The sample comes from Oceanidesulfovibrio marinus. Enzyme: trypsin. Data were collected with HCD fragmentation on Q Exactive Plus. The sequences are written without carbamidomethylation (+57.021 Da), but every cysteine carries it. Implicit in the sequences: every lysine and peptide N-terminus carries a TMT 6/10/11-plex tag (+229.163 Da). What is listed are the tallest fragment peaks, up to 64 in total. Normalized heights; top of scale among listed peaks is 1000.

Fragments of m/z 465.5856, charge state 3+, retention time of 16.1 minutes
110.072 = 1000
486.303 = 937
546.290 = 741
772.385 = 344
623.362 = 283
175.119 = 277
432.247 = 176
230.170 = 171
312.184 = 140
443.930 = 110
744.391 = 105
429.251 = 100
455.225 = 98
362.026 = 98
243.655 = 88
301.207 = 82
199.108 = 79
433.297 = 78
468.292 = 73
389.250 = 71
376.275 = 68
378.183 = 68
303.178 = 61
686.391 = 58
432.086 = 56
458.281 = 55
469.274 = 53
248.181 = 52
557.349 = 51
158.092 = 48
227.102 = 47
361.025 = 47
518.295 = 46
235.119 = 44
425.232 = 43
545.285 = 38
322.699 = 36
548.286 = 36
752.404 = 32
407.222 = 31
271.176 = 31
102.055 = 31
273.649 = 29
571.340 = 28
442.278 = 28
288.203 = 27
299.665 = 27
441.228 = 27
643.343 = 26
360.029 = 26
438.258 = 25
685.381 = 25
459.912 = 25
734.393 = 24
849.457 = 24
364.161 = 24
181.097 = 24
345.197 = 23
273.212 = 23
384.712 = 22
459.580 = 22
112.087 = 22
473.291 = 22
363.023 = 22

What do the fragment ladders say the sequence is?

Precursor at m/z 465.5856 and 3+, hence neutral mass 1393.735 Da.

y series, read from the C-terminus, starting from water plus a proton (19.018):
y1 175.119: +156.101 = R
y2 288.203: +113.084 = L/I
y3 389.250: +101.047 = T
y4 486.303: +97.053 = P
y5 623.362: +137.059 = H
y6 752.404: +129.042 = E
y7 849.457: +97.053 = P
The gap from the last y ion to the whole peptide (MH+) is 545.29, which corresponds to a gap that fits C(+57.02) + R, after taking off the terminal +229.16 (order open)

For the b series, read from the N-terminus and start from a proton (1.007):
b1 301.207: +300.200 = A with the terminal +229.16
b2 432.247: +131.040 = M
b3 546.290: +114.043 = N
b4 643.343: +97.053 = P
b5 772.385: +129.042 = E

Calculated mass 1393.734 Da; matched peptide AMNPEHPTIR. The steps do not tell L from I, so the letters chosen there are not shown by the ladders.

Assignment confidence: 99%
Ion assignments:
102.06 immonium E
110.07 immonium H
112.09 immonium R-NH3
158.09 y1-NH3
175.12 y1
181.10 internal-PT-H2O
199.11 internal-PT
227.10 internal-PE
230.17 cleaved tag
235.12 internal-HP
243.66 y4^2
271.18 y2-NH3
273.21 a1
288.20 y2
301.21 b1
303.18 y5-H2O^2
312.18 y5^2
364.16 internal-PEH
389.25 y3
425.23 y7^2
432.25 b2
455.23 b6^2
459.58 precursor-H2O^3
459.91 precursor-NH3^3
468.29 y4-H2O
469.27 y4-NH3
486.30 y4
518.30 a3
546.29 b3
623.36 y5
643.34 b4
734.39 y6-H2O
744.39 a5
752.40 y6
772.39 b5
849.46 y7